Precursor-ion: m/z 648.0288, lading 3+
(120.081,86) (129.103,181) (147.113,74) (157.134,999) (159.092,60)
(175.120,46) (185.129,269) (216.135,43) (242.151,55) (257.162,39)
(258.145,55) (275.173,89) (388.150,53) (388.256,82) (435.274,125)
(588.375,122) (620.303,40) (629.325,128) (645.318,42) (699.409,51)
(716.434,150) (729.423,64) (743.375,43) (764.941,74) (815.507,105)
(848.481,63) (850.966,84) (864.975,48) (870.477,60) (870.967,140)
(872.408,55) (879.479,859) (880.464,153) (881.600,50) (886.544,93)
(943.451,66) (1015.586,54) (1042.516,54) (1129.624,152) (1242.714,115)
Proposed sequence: AIGGDASKLNEAVQSLLQK (prob. 99%)
Formula: C83H144N24O29 | Calculated monoisotopic mass: 1941.0531 Da | Precursor error: +5.9 ppm | Matched intensity: 78% | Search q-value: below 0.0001 | Protein match: Glutamine synthetase, type III (glnN, Q72CM5) | Position in protein: 513-531 | Protein's organism: Nitratidesulfovibrio vulgaris | Observed mass: 1941.065 Da | Stretches of unproven order: A1-I2, G4-D5, S7-K8, S15-L16
Labelled peaks: 129.10 [y1-H2O], 147.11 [y1], 157.13 [a2], 185.13 [b2], 216.14 [int. SK], 242.15 [b3], 257.16 [y2-H2O], 258.15 [y2-NH3], 275.17 [y2], 388.26 [y3], 588.38 [y5], 699.41 [y6-NH3], 716.43 [y6], 729.42 [y13²⁺], 764.94 [y14²⁺], 815.51 [y7], 850.97 [y16²⁺], 870.48 [y17-H2O²⁺], 870.97 [y17-NH3²⁺], 879.48 [y17²⁺], 886.54 [y8], 1015.59 [y9], 1129.62 [y10], 1242.71 [y11]

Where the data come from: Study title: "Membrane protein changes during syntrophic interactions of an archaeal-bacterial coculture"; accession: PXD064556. The study's record names Nitratidesulfovibrio vulgaris str. Hildenborough and Methanococcus maripaludis S2. Sample conditions: material: whole cells; medium: CCMA medium, anaerobic, 37 °C; time: stationary phase. Enzyme: trypsin. MS instrument: Orbitrap Exploris 480 | fragmentation: HCD.